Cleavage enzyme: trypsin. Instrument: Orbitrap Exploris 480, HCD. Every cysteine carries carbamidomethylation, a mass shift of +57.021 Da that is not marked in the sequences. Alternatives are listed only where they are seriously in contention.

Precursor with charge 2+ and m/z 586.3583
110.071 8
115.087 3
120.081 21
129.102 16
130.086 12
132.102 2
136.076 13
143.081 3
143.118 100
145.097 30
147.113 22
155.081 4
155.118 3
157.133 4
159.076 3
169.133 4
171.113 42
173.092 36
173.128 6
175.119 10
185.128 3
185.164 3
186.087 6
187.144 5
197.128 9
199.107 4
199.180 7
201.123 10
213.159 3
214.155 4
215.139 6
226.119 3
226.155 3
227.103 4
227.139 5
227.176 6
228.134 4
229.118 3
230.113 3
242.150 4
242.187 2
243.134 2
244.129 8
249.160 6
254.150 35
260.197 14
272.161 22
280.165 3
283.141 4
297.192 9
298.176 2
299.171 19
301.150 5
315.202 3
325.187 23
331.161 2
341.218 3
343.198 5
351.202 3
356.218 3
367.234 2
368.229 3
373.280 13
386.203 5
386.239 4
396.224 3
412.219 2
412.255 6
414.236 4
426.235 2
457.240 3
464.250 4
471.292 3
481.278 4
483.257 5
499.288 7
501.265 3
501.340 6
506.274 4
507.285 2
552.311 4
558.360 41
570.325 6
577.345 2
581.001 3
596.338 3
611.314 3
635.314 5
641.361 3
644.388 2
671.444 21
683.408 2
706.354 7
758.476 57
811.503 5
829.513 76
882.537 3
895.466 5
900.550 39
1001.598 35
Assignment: GITAASLGQLLK, very high, 99%
Matched intensity: 79%
Observed mass: 1170.702 Da
Peak identities: 115.087 = int(AA-CO), 129.102 = y1-H2O, 130.086 = y1-NH3, 143.081 = int(AA), 143.118 = a2, 145.097 = int(TA-CO), 147.113 = y1, 155.081 = int(TA-H2O), 159.076 = int(AS), 171.113 = b2, 173.092 = int(TA), 173.128 = int(SL-CO), 186.087 = int(GQ), 187.144 = int(IT-CO), 197.128 = int(IT-H2O), 199.180 = int(LL-CO), 201.123 = int(SL), 214.155 = int(QL-CO), 215.139 = int(IT), 226.119 = int(TAA-H2O), 227.176 = int(LL), 230.113 = int(AAS), 242.150 = int(QL), 242.187 = y2-H2O, 244.129 = int(TAA), 254.150 = b3-H2O, 260.197 = y2, 272.161 = b3, 299.171 = int(LGQ), 315.202 = a4, 325.187 = b4-H2O, 331.161 = int(TAAS), 343.198 = b4, 373.280 = y3, 386.203 = int(SLGQ), 386.239 = a5, 396.224 = b5-H2O, 412.255 = int(LGQL), 414.236 = b5, 483.257 = b6-H2O, 501.265 = b6, 501.340 = y4, 558.360 = y5, 577.345 = p-H2O^2+, 596.338 = b7-H2O, 671.444 = y6, 758.476 = y7, 811.503 = y8-H2O, 829.513 = y8, 882.537 = y9-H2O, 900.550 = y9, 1001.598 = y10